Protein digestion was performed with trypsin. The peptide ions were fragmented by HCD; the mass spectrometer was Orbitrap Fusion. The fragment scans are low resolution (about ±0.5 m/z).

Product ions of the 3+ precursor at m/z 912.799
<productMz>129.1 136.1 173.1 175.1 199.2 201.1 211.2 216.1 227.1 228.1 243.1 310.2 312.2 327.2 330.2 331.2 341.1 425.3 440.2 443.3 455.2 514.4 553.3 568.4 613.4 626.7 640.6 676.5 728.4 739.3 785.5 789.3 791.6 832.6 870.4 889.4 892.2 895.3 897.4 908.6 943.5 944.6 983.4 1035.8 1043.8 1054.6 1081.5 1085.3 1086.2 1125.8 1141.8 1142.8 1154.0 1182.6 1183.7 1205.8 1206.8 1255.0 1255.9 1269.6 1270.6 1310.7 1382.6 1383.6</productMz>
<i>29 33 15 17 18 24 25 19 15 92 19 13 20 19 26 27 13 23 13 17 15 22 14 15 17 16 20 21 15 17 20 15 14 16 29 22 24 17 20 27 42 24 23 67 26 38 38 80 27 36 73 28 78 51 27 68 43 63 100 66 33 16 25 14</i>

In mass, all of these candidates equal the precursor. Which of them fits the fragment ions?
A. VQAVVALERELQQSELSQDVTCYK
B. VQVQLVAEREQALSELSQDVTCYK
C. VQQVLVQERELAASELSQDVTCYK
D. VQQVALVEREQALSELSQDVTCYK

B

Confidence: near certain, 99%
Assignments:
| m/z | ion |
|---|---|
| 129.1 | y1-H2O |
| 136.1 | Y immonium |
| 211.2 | b2-NH3 |
| 228.1 | b2 |
| 310.2 | y2 |
| 327.2 | b3 |
| 455.2 | b4 |
| 514.4 | y4 |
| 568.4 | b5 |
| 613.4 | y5 |
| 676.5 | b12++ |
| 728.4 | y6 |
| 897.4 | b16++ |
| 943.5 | y8 |
| 944.6 | y8 isotope |
| 1035.8 | y18++ |
| 1085.3 | y19++ |
| 1141.8 | y20++ |
| 1205.8 | y21++ |
| 1255.0 | y22++ |